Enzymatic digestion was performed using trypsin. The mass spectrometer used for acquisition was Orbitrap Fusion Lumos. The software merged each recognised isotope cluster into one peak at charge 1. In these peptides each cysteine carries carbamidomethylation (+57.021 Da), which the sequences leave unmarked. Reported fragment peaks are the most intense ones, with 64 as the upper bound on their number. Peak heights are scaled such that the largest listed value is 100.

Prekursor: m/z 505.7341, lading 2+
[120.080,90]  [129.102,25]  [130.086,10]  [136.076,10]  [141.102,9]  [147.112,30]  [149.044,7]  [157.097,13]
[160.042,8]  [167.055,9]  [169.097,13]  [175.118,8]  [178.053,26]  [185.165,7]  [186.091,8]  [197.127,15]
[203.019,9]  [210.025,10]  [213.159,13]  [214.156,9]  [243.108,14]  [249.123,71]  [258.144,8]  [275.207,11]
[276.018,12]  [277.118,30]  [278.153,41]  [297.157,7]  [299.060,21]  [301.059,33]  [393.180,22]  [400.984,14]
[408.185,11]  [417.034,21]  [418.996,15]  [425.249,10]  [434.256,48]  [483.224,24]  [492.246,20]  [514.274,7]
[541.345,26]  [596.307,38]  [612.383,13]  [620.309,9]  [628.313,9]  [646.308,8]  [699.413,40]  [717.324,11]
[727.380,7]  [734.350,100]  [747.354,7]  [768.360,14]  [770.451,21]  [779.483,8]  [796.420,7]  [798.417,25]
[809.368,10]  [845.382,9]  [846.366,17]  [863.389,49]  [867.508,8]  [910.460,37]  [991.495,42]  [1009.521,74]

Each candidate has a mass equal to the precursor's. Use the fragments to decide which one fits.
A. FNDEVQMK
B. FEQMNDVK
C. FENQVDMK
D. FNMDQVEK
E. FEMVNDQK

Answer: C

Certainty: confident
Peaks accounted for: {"y1": 147.112, "y2": 278.153, "y3": 393.180, "y4": 492.246, "y5": 620.309, "y6": 734.350, "y7": 863.389, "b2": 277.118, "y1-18": 129.102, "y1-17": 130.086, "y6-17": 717.324, "y7-18": 845.382, "y7-17": 846.366, "a2": 249.123, "F immonium": 120.080}